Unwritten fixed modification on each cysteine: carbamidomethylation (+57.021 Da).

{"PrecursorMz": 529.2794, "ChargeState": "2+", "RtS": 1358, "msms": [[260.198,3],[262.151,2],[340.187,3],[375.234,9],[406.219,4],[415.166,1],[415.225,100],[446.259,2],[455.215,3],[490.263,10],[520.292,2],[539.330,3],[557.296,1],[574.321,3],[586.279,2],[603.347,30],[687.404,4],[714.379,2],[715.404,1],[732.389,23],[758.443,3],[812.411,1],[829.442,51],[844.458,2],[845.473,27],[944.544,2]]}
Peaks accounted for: 262.151 (y2 +SR) | 375.234 (y3 +L) | 490.263 (y4 +D) | 603.347 (y5 +L) | 732.389 (y6 +E) | 829.442 (y7 +P) | 415.225 (y7++) | 455.215 (b4) | 714.379 (y6-H2O) | 812.411 (y7-NH3) | 406.219 (y7-H2O++) | 340.187 (internal PEL)
Rank 1: EVPELDLSR, probability 0.50 / EVPEIDLSR, probability 0.50

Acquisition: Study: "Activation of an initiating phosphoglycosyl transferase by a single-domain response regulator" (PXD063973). Sample organism: Myxococcus xanthus DK 1622. Experimental condition: strain: DK1622 background; material: cells. Proteins were proteolysed with trypsin. Setup: Orbitrap Exploris 480, HCD.